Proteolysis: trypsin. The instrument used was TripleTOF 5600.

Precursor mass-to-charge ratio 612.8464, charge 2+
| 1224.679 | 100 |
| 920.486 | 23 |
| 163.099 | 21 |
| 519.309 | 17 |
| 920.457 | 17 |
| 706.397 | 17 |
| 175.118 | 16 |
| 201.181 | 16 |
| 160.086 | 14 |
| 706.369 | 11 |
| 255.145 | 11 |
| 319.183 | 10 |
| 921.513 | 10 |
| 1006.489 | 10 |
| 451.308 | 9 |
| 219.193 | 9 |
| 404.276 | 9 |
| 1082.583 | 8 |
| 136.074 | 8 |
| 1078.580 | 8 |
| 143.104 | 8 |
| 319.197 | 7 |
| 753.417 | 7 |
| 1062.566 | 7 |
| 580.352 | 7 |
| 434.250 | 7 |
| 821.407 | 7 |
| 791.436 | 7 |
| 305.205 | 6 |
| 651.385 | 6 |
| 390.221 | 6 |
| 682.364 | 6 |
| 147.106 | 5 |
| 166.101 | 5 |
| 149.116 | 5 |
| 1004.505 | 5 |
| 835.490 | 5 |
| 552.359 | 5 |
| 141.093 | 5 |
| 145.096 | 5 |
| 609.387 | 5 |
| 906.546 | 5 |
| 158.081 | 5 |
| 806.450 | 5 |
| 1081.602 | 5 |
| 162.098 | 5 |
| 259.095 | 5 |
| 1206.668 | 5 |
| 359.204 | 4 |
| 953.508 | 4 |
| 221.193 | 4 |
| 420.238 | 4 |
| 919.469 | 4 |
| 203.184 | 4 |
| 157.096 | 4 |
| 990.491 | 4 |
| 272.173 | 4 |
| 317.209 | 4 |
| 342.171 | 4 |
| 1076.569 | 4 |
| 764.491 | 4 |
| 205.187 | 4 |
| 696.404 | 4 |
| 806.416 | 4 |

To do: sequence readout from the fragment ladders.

The precursor m/z of 612.8464 at charge 2+ translates to a neutral mass of 1223.678 Da.

The y series is read from the C-terminus and starts from water plus a proton (19.018):
y1 175.118: +156.100 = R
y2 272.173: +97.055 = P
y3 359.204: +87.031 = S
y 706.397: +347.193 = residues not identified by this step
y 821.407: +115.010 = D
Whole peptide (MH+) minus the last y ion: 403.28 = V with the terminal +304.21

The b-ion series, read from the N-terminus, with a start of 1.007 (one proton):
b1 404.276: +403.269 = V with the terminal +304.21
b2 519.309: +115.033 = D
b3 682.364: +163.055 = Y
b4 753.417: +71.053 = A

The complement of y 359.204 lies 113.07 from b 753.417: L/I

The peptide that matches is (+304.21)-VDYAISPR, with a calculated mass of 1223.682 Da. The mass differences alone cannot distinguish L from I.

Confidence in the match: very strong, 99%
Ions assigned: 1224.679 precursor; 519.309 b2; 706.397 y6; 175.118 y1; 255.145 y2-17; 404.276 b1; 136.074 Imm-Y; 753.417 b4; 821.407 y7; 682.364 b3; 359.204 y3; 953.508 b6; 272.173 y2; 342.171 y3-17